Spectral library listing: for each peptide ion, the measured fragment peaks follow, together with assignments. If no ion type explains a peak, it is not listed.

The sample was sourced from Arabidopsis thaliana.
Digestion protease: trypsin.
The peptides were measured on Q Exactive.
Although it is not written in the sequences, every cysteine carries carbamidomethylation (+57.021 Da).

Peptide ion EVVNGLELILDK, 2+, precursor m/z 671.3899
1113.654 | 23 "y_10"
1096.641 | 5 "y_10-NH3"
1014.589 | 34 "y_9"
997.563 | 10 "y_9-NH3"
900.547 | 31 "y_8"
843.524 | 8 "y_7"
730.439 | 28 "y_6"
712.431 | 6 "y_6-H2O"
601.397 | 16 "y_5"
488.311 | 20 "y_4"
481.242 | 11 "b_5-H2O"
414.198 | 9 "int(NGLE)"
413.242 | 8 "int(GLEL)"
375.226 | 37 "y_3"
357.216 | 6 "y_3-H2O"
356.221 | 7 "int(LEL)"
310.177 | 7 "b_3-H2O"
300.155 | 5 "int(GLE)"
285.158 | 6 "int(NGL)"
271.143 | 7 "int(VNG)"
262.141 | 19 "y_2"
244.131 | 7 "y_2-H2O"
243.135 | 8 "int(LE)"
229.120 | 52 "b_2"
214.120 | 11 "int(VN)"
211.109 | 14 "b_2-H2O"
201.124 | 100 "a_2"
172.073 | 5 "int(NG)"
171.114 | 4 "int(GL)"
147.114 | 16 "y_1"
130.087 | 8 "y_1-NH3"
129.103 | 29 "y_1-H2O"
Estimated probability: 0.99